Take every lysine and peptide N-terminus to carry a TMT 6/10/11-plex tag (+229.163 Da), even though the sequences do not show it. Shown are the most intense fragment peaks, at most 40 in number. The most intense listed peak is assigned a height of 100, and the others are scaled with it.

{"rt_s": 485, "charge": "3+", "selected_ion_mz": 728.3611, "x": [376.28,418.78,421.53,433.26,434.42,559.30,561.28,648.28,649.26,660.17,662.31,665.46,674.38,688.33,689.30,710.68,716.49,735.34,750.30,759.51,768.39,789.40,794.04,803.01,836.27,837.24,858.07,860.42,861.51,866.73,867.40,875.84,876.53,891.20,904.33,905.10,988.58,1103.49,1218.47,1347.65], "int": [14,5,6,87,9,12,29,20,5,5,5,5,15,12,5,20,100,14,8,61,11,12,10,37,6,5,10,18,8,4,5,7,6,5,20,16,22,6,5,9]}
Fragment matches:
m/z 376.28: y1 +K
m/z 433.26: y2 +G
m/z 561.28: y3 +Q
m/z 648.28: y4 +S
m/z 735.34: y5 +S
m/z 418.78: y6^2 +T
m/z 662.31: y10^2
m/z 559.30: b3 +ETV
m/z 688.33: b4 +E
m/z 789.40: b5 +T
m/z 860.42: b6 +A
m/z 988.58: b7 +Q
m/z 1103.49: b8 +D
m/z 1218.47: b9 +D
m/z 1347.65: b10 +E
m/z 674.38: b10^2
m/z 768.39: b12^2 +TS
m/z 875.84: b14^2 +SQ
m/z 904.33: b15^2 +G
m/z 665.46: b10-H2O^2
m/z 759.51: b12-H2O^2
m/z 803.01: b13-H2O^2
m/z 434.42: y2 M+1
m/z 649.26: y4 M+1
m/z 689.30: b4 M+1
m/z 861.51: b6 M+1
Hits:
* ETVETAQDDETSSQGK (prob. 0.99)
Modifications: only the fixed ones
Precursor mass error: -1.3 ppm
Source protein: Dedicator of cytokinesis protein 11 (DOCK11, Q5JSL3)
Neutral mass: 2182.061 Da

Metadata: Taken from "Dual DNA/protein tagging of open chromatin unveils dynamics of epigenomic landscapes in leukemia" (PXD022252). The sample was prepared from Homo sapiens. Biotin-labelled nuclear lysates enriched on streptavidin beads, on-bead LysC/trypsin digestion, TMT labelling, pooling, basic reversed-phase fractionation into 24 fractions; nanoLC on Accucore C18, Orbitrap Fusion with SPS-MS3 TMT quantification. The sample: material: nuclear lysate; extract: streptavidin enrichment of biotin-tagged chromatin proteins. Cleavage enzyme: trypsin. For these measurements the instrument was LTQ Orbitrap and fragmentation was done by CID. The fragment scans are low resolution (about ±0.5 m/z).